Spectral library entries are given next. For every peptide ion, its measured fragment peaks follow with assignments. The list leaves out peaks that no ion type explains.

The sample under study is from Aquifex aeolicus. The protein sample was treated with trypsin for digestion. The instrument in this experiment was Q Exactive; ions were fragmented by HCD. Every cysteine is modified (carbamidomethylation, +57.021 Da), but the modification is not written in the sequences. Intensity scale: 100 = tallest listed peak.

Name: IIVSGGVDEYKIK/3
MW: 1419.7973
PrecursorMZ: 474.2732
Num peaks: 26
199.181 100 a2
202.082 11 int(SGG)
227.175 36 b2
242.186 3 y2-H2O
260.197 11 y2
301.149 10 int(VSGG)
329.145 2 int(GGVD)
388.290 11 y3
398.216 3 y6^2
447.750 3 y7^2
476.264 8 y8^2
504.771 22 y9^2
534.296 3 int(EYKI)
539.280 5 y10-H2O^2
548.288 42 y10^2
551.355 13 y4
588.818 3 y11-H2O^2
597.821 14 y11^2
680.398 11 y5
777.418 3 y6-H2O
795.425 46 y6
894.498 5 y7
951.511 11 y8
1008.536 36 y9
1077.550 3 y10-H2O
1095.568 56 y10
Certainty: 99%

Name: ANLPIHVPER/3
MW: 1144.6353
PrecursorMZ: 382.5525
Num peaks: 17
169.061 30 b2-NH3
175.119 58 y1
183.150 26 int(LP-CO)
186.087 69 b2
209.140 31 int(HV-CO)
211.143 31 int(LP)
237.133 26 int(HV)
319.175 65 y5^2
401.215 100 y3
424.245 58 y7^2
480.784 39 y8^2
500.284 51 y4
529.292 35 y9-NH3^2
529.798 43 y9-NH3^2 M+1
637.340 82 y5
750.423 27 y6
847.486 33 y7
Certainty: 99%

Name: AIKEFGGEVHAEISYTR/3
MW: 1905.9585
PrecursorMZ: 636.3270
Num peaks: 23
157.134 57 a2
175.119 21 y1
185.128 10 b2
240.134 21 int(KE-H2O)
242.187 9 int(IK)
244.093 10 int(GGE)
258.145 22 int(KE)
286.140 12 int(GEV)
442.268 20 b4
488.745 52 y8^2
526.261 22 y4
538.282 29 y9^2
574.954 64 y15^3
631.304 12 y11^2
639.350 32 y5
659.824 28 y12^2
733.358 100 y13^2
768.387 61 y6
788.871 46 y14-H2O^2
797.879 64 y14^2
839.420 78 y7
861.920 62 y15^2
976.477 55 y8
Certainty: 99%

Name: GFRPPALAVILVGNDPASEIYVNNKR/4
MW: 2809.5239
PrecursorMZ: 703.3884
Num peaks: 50
159.076 4 int(AS)
169.098 6 int(PA)
175.119 15 y1
185.165 16 int(VI-CO)
199.181 11 int(IL-CO)
213.160 10 int(VI)
227.175 10 int(IL)
230.079 5 int(ND)
287.099 8 int(GND)
327.133 6 int(NDP)
370.215 4 b7^2
386.168 14 int(VGND)
405.734 45 b8^2
455.268 46 b9^2
511.813 28 b10^2
531.301 19 y4
568.352 7 b11^2
568.855 7 b11^2 M+1
626.336 5 b6
630.371 17 y5
637.337 6 y11-NH3^2
645.844 78 y11^2
694.348 7 y12-H2O^2
739.431 16 b7
760.382 14 y13^2
780.380 9 y14-NH3^2
782.467 6 a8
788.888 78 y14^2
793.432 37 y6
810.462 79 b8
829.903 4 y15-NH3^2
838.423 63 y15^2
881.538 15 a9
886.458 4 y16-NH3^2
886.957 7 y16-NH3^2 M+1
894.960 23 y16^2
895.466 31 y16^2 M+1
906.519 27 y7
909.530 100 b9
942.993 4 y17-NH3^2
951.514 14 y17^2
994.616 6 a10
995.627 6 a10 M+1
1022.613 41 b10
1035.555 12 y8
1122.591 19 y9
1135.698 15 b11
1193.629 13 y10
1290.680 43 y11
1576.770 5 y14
Certainty: 99%

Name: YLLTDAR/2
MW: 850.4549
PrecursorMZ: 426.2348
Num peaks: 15
158.093 3 y1-NH3
175.119 13 y1
187.144 3 int(LT-CO)
197.128 19 int(LT-H2O)
215.139 6 int(LT)
229.130 3 y2-NH3
246.156 65 y2
249.160 82 a2
277.155 19 b2
361.184 9 y3
445.202 3 y4-NH3
462.230 26 y4
557.305 4 y5-H2O
575.314 100 y5
688.401 20 y6
Certainty: 99%